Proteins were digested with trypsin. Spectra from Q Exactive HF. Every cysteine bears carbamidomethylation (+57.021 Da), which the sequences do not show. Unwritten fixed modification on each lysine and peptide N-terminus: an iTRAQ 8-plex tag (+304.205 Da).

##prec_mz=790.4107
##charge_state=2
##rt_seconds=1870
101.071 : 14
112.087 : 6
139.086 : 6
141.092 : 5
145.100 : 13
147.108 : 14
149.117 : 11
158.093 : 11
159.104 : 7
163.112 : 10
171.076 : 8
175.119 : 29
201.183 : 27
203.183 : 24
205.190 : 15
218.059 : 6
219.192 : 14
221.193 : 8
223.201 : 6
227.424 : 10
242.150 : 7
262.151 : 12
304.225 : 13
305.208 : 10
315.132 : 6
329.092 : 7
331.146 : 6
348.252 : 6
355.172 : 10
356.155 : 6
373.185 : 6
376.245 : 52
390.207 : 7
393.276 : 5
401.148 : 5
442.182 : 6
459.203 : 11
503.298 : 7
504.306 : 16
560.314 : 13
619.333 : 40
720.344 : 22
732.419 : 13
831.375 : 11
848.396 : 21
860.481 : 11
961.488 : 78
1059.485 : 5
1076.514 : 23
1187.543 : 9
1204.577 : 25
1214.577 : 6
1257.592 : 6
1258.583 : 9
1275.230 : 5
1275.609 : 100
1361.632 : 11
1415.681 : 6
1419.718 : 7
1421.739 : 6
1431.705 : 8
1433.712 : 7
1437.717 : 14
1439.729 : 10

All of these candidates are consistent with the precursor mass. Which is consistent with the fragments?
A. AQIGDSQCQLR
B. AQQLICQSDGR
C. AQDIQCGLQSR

C, which is AQDIQCGLQSR. b and y ions that find a matching peak: 5 for A, 5 for B and 15 for C.

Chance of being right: 99%
Fragment matches: imm. Q 101.071; imm. R-17 112.087; y(1)-17 158.093; y(1) 175.119; internal-CG 218.059; internal-IQ 242.150; y(2) 262.151; a(1) 348.252; y(3)-17 373.185; b(1) 376.245; y(3) 390.207; internal-IQCG 459.203; y(4) 503.298; b(2) 504.306; y(5) 560.314; b(3) 619.333; y(6) 720.344; b(4) 732.419; y(7)-17 831.375; y(7) 848.396; b(5) 860.481; y(8) 961.488; y(9)-17 1059.485; y(9) 1076.514; y(10)-17 1187.543; y(10) 1204.577